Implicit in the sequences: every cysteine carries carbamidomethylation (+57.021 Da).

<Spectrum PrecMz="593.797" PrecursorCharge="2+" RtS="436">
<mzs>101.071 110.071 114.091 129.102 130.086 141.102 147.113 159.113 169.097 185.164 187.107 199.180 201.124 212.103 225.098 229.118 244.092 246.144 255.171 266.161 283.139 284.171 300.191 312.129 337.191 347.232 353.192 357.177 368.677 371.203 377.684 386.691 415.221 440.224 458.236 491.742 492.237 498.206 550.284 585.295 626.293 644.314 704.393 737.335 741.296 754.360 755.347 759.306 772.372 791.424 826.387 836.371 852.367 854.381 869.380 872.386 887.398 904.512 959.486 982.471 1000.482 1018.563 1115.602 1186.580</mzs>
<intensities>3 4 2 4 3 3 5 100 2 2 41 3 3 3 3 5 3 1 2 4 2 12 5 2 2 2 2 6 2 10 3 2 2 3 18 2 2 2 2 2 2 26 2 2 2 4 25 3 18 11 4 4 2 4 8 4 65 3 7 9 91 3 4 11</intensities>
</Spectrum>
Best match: SVLDQWSSHK 0.99
Modified residues: none
Molecular formula: C52H79N15O17
Monoisotopic mass: 1185.5778 Da
Backbone bonds with an ion: 9 of 9
Order taken from the database: none
Identified fragments: immonium Q at 101.071; immonium H at 110.071; y1-H2O at 129.102; y1-NH3 at 130.086; y1 at 147.113; a2 at 159.113; b2-H2O at 169.097; b2 at 187.107; int(LD-CO) at 201.124; int(SH) at 225.098; int(LD) at 229.118; int(DQ) at 244.092; y2-H2O at 266.161; y2 at 284.171; b3 at 300.191; int(SSH) at 312.129; y3-H2O at 353.192; int(LDQ) at 357.177; y3 at 371.203; y6-H2O++ at 377.684; y6++ at 386.691; b4 at 415.221; y4-H2O at 440.224; y4 at 458.236; y8-H2O++ at 491.742; y8-NH3++ at 492.237; int(WSSH) at 498.206; y9++ at 550.284; y5 at 644.314; y6-H2O at 754.360; y6-NH3 at 755.347; y6 at 772.372; y7-H2O at 869.380; y7 at 887.398; y8-H2O at 982.471; y8 at 1000.482; precursor at 1186.580

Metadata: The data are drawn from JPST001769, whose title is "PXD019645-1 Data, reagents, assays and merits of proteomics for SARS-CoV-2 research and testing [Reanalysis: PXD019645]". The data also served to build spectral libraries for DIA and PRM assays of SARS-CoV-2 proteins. The digest was prepared with trypsin. MS used: Orbitrap Fusion Lumos.